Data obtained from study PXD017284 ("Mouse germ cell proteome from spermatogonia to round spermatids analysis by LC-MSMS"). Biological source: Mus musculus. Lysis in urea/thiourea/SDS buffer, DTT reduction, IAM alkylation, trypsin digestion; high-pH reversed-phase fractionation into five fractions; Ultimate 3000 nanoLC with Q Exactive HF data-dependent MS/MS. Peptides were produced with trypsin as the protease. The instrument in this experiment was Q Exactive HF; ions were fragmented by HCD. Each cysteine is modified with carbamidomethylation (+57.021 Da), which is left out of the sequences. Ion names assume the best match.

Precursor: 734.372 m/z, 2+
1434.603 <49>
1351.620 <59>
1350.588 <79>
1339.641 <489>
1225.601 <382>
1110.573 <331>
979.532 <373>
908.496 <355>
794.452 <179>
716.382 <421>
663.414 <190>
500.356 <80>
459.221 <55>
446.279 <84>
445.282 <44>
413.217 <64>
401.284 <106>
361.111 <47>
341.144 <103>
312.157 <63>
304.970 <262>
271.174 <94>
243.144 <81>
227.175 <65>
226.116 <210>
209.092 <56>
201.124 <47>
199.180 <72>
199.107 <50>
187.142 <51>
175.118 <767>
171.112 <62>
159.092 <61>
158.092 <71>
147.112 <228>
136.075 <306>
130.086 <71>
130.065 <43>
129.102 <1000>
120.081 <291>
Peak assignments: 175.12 (y1), 401.28 (y3), 500.36 (y4), 663.41 (y5), 794.45 (y6), 908.50 (y7), 979.53 (y8), 1110.57 (y9), 1225.60 (y10), 1339.64 (y11), 243.14 (b2), 158.09 (y1-NH3), 271.17 (y2-NH3), 226.12 (b2-NH3), 341.14 (b3-NH3), 199.18 (internal LL-CO), 227.18 (internal LL), 136.08 (imm. Y)
Top candidate: KNDMANMYVLLR
Est. probability: 99%
Calculated monoisotopic mass: 1466.7374 Da; Explained intensity: 57%; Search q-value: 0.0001; Protein match: Cullin-2 (Cul2, Q9D4H8); Residues: 291-302; Taxon: Mus musculus; Order not fixed by the main ion series: none